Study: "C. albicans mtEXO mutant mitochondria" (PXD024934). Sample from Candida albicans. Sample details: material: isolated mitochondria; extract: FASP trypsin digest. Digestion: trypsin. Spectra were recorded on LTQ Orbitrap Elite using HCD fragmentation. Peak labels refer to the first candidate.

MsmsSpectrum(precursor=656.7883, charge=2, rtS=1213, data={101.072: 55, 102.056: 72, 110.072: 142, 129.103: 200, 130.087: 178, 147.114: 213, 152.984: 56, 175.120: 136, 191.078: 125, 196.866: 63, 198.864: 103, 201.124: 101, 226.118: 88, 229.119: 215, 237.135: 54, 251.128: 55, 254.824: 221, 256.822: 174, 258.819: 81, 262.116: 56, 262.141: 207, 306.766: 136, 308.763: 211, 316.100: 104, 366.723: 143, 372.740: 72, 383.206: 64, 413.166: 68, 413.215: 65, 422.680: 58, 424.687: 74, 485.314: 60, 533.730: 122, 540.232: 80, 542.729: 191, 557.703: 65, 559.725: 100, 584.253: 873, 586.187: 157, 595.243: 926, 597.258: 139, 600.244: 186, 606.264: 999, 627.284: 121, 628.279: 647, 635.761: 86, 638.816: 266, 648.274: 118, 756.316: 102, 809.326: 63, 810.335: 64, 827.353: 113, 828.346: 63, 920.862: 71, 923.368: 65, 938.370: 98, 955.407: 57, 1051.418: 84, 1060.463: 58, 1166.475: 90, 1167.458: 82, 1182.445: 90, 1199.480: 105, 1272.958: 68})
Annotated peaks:
- immonium Q, 101.072
- immonium E, 102.056
- y1-H2O, 129.103
- y1-NH3, 130.087
- y1, 147.114
- a2, 201.124
- b2, 229.119
- y2, 262.141
- y10-H2O 2+, 533.730
- b5-NH3, 540.232
- y10 2+, 542.729
- y11 2+, 600.244
- p-NH3 2+, 648.274
- y7, 756.316
- y8-NH3, 810.335
- y8, 827.353
- b9, 923.368
- y9, 955.407
- b11, 1166.475
- y11-NH3, 1182.445
- y11, 1199.480
Rank 1: LDEQAEGSAQDK with a sodium ion in place of a proton (+21.982 Da) (unlocalised)
Estimated confidence: high
Protein: Mis12p (MIS12, A0A1D8PRL4); Residues: 434-445; Organism: Candida albicans